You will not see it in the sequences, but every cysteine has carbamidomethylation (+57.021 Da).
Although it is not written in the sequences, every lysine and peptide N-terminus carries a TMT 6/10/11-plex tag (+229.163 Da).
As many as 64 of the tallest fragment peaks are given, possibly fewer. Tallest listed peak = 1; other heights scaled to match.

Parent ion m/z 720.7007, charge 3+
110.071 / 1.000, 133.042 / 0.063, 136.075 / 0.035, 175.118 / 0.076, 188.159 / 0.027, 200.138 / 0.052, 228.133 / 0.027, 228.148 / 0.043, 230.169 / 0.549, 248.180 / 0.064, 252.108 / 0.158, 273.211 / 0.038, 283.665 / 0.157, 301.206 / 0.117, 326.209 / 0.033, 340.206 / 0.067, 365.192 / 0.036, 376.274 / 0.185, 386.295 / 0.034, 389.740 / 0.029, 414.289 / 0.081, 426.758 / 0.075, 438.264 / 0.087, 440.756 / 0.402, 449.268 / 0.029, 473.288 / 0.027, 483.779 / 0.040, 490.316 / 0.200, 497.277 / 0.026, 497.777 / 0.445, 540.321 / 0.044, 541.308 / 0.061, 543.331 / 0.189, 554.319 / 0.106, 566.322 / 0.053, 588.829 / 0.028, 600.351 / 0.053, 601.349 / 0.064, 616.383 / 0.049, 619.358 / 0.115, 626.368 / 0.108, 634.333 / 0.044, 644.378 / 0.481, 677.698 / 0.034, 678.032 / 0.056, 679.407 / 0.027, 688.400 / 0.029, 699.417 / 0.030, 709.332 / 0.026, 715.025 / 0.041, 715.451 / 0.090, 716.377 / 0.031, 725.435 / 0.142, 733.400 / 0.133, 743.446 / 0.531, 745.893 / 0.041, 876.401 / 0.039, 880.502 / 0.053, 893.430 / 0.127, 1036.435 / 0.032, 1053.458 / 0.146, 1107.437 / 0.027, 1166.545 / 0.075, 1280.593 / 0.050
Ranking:
  AIETVHNLCCNENK 0.99
Modified residues: only the fixed ones
Formula: C84[13C]8H152N24[15N]2O29S2
Monoisotopic mass: 2159.0869 Da
Precursor mass error: -3.1 ppm
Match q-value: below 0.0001
Protein: Negative elongation factor D (Nelfcd, Q922L6)
Residues: 390-403
Species: Mus musculus
Observed mass: 2159.080 Da
Interpreted peaks:
110.071 / 1.000 = imm. H, 133.042 / 0.063 = imm. C(cam), 136.075 / 0.035 = ?, 175.118 / 0.076 = ?, 188.159 / 0.027 = ?, 200.138 / 0.052 = int NL-28, 228.133 / 0.027 = int NL, 228.148 / 0.043 = ?, 230.169 / 0.549 = tag ion, 248.180 / 0.064 = ?, 252.108 / 0.158 = int HN, 273.211 / 0.038 = a1, 283.665 / 0.157 = ?, 301.206 / 0.117 = b1, 326.209 / 0.033 = ?, 340.206 / 0.067 = ?, 365.192 / 0.036 = int HNL, 376.274 / 0.185 = y1, 386.295 / 0.034 = a2, 389.740 / 0.029 = ?, 414.289 / 0.081 = b2, 426.758 / 0.075 = ?, 438.264 / 0.087 = ?, 440.756 / 0.402 = b6^2, 449.268 / 0.029 = ?, 473.288 / 0.027 = y2-17, 483.779 / 0.040 = ?, 490.316 / 0.200 = y2, 497.277 / 0.026 = ?, 497.777 / 0.445 = b7^2, 540.321 / 0.044 = ?, 541.308 / 0.061 = ?, 543.331 / 0.189 = b3, 554.319 / 0.106 = b8^2, 566.322 / 0.053 = ?, 588.829 / 0.028 = ?, 600.351 / 0.053 = ?, 601.349 / 0.064 = y3-18, 616.383 / 0.049 = a4, 619.358 / 0.115 = y3, 626.368 / 0.108 = b4-18, 634.333 / 0.044 = b9^2, 644.378 / 0.481 = b4, 677.698 / 0.034 = ?, 678.032 / 0.056 = ?, 679.407 / 0.027 = ?, 688.400 / 0.029 = ?, 699.417 / 0.030 = ?, 709.332 / 0.026 = y9^2, 715.025 / 0.041 = precursor-17^3, 715.451 / 0.090 = a5, 716.377 / 0.031 = y4-17, 725.435 / 0.142 = b5-18, 733.400 / 0.133 = y4, 743.446 / 0.531 = b5, 745.893 / 0.041 = ?, 876.401 / 0.039 = y5-17, 880.502 / 0.053 = b6, 893.430 / 0.127 = y5, 1036.435 / 0.032 = y6-17, 1053.458 / 0.146 = y6, 1107.437 / 0.027 = ?, 1166.545 / 0.075 = y7, 1280.593 / 0.050 = y8

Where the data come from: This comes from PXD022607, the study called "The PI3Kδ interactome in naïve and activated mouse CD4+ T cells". In terms of species, the sample is from Mus musculus. Experimental condition: material: CD4+ T cell blasts; extract: streptavidin affinity purification; mixed: p110δ-AviTag vs control pull-down, unstimulated vs TCR-stimulated. Enzymatic digestion was performed using trypsin. Precursors were fragmented using HCD; instrument: Q Exactive Plus.